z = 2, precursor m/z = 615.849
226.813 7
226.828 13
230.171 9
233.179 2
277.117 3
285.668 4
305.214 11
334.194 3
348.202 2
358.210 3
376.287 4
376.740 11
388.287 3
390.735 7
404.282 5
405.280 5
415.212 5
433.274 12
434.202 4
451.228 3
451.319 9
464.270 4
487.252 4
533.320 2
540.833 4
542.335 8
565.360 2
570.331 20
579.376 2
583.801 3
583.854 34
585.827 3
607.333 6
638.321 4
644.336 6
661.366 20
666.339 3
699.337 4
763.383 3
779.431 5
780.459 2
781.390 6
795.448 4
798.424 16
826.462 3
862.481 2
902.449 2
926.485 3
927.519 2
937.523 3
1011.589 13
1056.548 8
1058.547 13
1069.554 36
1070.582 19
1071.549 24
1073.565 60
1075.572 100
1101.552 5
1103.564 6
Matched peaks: 451.228 -> y3 +FER, 661.366 -> y5 +PI, 798.424 -> y6 +H, 433.274 -> b1 +[TMTpro]-Q, 570.331 -> b2 +H, 780.459 -> b4 +PI, 390.735 -> b4^2, 927.519 -> b5 +F, 464.270 -> b5^2, 434.202 -> y3-NH3, 644.336 -> y5-NH3, 781.390 -> y6-NH3, 405.280 -> a1, 542.335 -> a2, 607.333 -> parent-NH3^2, 348.202 -> HPI internal, 358.210 -> PIF internal, 487.252 -> PIFE internal, 305.214 -> whole tag
Candidates, best first:
- [TMTpro]-QHPIFER	0.85
Modifications: a TMTpro tag on the N-terminus; Theoretical neutral mass: 1229.6841 Da; Bonds covered: 4 of 6

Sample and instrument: Peptides were generated by digestion with trypsin. Mass spectrometer used: Orbitrap Fusion Lumos.